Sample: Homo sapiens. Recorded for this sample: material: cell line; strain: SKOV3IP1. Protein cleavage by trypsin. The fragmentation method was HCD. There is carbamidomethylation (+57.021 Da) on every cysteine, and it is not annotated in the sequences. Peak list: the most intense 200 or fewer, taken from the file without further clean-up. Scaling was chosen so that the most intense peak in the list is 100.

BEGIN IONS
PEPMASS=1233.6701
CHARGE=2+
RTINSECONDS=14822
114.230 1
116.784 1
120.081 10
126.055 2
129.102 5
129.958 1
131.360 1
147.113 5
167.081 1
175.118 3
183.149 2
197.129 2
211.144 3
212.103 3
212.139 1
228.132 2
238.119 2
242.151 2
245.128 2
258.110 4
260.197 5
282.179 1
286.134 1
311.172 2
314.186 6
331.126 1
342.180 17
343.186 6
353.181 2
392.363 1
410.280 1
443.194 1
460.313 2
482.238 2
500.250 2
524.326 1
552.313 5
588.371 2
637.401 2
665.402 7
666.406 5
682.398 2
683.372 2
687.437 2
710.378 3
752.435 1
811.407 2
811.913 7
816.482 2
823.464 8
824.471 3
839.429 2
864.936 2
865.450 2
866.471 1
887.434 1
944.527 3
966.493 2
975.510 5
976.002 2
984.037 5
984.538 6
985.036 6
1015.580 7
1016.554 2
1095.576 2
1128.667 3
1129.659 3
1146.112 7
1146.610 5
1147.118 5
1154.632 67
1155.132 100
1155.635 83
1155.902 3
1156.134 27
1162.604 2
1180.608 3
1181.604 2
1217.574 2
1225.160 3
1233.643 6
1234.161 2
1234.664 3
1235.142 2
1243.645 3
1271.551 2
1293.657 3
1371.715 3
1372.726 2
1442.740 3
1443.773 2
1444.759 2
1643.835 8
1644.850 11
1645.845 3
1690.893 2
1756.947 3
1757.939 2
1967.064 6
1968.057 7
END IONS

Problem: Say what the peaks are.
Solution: y1 = 147.113 | y2 = 260.197 | y4 = 460.313 | y5 = 588.371 | y6 = 687.437 | y7 = 816.482 | y8 = 944.527 | y9 = 1015.580 | y10 = 1128.667 | y15 = 1643.835 | y16 = 1756.947 | y18 = 1967.064 | y18++ = 984.037 | y21++ = 1154.632 | b4 = 353.181 | b5 = 500.250 | b7 = 710.378 | b8 = 823.464 | b11 = 1095.576 | y1-H2O = 129.102 | y21-NH3++ = 1146.112 | b3-H2O = 238.119 | b5-H2O = 482.238 | a3 = 228.132 | parent-NH3++ = 1225.160 | internal PL-CO = 183.149 | internal PL = 211.144 | internal PF = 245.128 | internal QE = 258.110 | internal PPF = 342.180 | internal PPFPLI = 665.402 | imm(F) = 120.081 | internal PPF M+1 = 343.186 | internal PPFPLI M+1 = 666.406 | b8 M+1 = 824.471 | y18++ M+1 = 984.538 | y18++ M+2 = 985.036 | y21-NH3++ M+1 = 1146.610 | y21-NH3++ M+2 = 1147.118 | y21++ M+1 = 1155.132 | y21++ M+2 = 1155.635 | y21++ M+3 = 1156.134 | y15 M+1 = 1644.850 | y15 M+2 = 1645.845 | y16 M+1 = 1757.939 | y18 M+1 = 1968.057

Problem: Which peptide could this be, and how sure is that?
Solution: ASPPFPLISNAQDLAQEVQTVLK [99%]